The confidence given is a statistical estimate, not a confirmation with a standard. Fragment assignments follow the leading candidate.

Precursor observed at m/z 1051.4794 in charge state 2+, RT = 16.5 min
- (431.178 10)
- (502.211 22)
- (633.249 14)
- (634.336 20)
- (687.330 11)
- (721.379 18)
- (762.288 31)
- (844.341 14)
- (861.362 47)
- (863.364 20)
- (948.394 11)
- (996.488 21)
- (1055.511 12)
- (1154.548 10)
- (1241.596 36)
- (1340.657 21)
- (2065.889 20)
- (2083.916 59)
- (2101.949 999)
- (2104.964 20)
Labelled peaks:
634.336  y6
721.379  y7
996.488  y10
1154.548  y12
1241.596  y13
1340.657  y14
431.178  b4
502.211  b5
633.249  b6
762.288  b7
861.362  b8
948.394  b9
844.341  b8-NH3
2101.949  precursor
Possible sequences: {"AC[Propionamide]NAAMEVSTGSTSSGSTEIK": "very weak, 35%"}

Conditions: The analysed material came from Phytophthora nicotianae. Sample details: material: zoospore flagella membrane fraction; time: zoospore stage; medium: V8 liquid medium, then 2% water agar for 7 days, zoospores released in water; extract: membrane-enriched (Mem-PER), SDS-PAGE gel band in-gel tryptic digest. The digest was prepared with trypsin. Analysis was carried out on timsTOF Pro.